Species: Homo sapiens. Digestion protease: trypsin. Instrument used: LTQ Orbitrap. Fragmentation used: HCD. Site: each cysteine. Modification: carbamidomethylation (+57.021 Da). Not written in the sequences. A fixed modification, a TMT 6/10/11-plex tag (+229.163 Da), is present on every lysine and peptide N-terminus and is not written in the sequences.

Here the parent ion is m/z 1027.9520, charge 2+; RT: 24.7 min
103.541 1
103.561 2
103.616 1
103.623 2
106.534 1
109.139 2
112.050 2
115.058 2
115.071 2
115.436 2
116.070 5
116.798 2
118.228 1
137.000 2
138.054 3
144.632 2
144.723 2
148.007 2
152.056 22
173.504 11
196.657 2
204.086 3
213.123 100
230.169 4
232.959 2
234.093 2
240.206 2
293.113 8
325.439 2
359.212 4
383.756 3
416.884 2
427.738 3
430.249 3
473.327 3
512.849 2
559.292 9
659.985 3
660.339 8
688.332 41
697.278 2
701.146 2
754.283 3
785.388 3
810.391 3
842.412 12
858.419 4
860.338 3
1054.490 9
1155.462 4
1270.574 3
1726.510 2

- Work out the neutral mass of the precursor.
  That works out to 2053.889 Da: (m/z − 1.00728) × 2.

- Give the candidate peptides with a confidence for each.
  EAEEPGPDSENSQENPP
Posterior probability: 99%
Next best: none

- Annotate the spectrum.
  116.070 → y1
213.123 → y2
230.169 → cleaved tag
359.212 → b1
430.249 → b2
559.292 → b3
660.339 → a4
688.332 → b4
785.388 → b5
842.412 → b6
1054.490 → b8
1270.574 → b10

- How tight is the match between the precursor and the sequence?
  Calc. m/z 1027.9530, error -1.0 ppm.